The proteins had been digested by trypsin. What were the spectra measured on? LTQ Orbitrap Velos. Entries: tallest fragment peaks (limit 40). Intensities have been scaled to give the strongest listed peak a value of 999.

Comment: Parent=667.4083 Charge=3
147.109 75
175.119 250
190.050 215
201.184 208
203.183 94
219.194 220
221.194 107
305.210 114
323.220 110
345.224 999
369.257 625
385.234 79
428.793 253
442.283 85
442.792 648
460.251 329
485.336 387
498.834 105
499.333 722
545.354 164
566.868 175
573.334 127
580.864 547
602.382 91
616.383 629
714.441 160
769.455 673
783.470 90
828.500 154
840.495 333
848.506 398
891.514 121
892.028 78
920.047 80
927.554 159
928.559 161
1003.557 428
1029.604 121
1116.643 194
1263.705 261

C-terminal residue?
That is arginine (R).

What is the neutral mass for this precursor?
Multiplying (m/z − 1.00728) by 3 gives a neutral mass of 1999.203 Da.

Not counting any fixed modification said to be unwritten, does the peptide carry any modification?
Yes, list an iTRAQ 8-plex tag on the N-terminus, an iTRAQ 8-plex tag on K1 and deamidation on N9.

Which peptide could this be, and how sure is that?
1. [iTRAQ8plex]-K[iTRAQ8plex]FLYAPVLN[Deamidated]GIR (confidence 0.99)

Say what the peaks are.
345.224 is y3; 499.333 is b3++; 769.455 is y7; 442.792 is b2++; 616.383 is b5++; 369.257 is b1++; 580.864 is b4++; 1003.557 is y9; 848.506 is b10-NH3++; 840.495 is y8; 460.251 is y4; 1263.705 is y11; 175.119 is y1; 1116.643 is y10; 714.441 is b7++; 828.500 is b9++; 573.334 is y5; 305.210 is tag ion; 385.234 is y7++

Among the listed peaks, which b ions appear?
b1, b2, b3, b4, b5, b7 and b9.